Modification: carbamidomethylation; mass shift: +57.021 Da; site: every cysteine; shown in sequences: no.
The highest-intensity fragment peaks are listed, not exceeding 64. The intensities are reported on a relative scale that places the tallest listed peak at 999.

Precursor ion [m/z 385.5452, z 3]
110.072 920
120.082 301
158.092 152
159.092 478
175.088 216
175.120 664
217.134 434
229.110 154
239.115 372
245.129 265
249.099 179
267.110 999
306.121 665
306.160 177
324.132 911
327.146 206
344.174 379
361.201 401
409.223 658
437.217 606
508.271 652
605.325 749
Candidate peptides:
  HEGILPFWR: confident
PTMs: none | Calculated mass: 1153.6033 Da | Precursor mass error: +9.1 ppm | From protein: ADP/ATP translocase (CSKR_114088, A0A419PXQ8) | Position in protein: 70-78 | Organism: Clonorchis sinensis | Residues whose order the peaks leave open: H1-E2
Ions assigned: 110.072 (Imm-H); 120.082 (Imm-F); 158.092 (y1-17); 159.092 (Imm-W); 175.120 (y1); 217.134 (internal-PF-28); 239.115 (a2); 245.129 (internal-PF); 249.099 (b2-18); 267.110 (b2); 306.121 (b3-18); 324.132 (b3); 344.174 (y2-17); 361.201 (y2); 409.223 (a4); 437.217 (b4); 508.271 (y3); 605.325 (y4)

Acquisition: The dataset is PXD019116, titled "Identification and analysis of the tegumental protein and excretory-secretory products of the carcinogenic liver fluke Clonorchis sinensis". Species in the dataset: Rattus norvegicus and Clonorchis sinensis. The sample: time: adult stage. Proteins were cut into peptides with trypsin. The experiment used LTQ Orbitrap Elite as its mass spectrometer.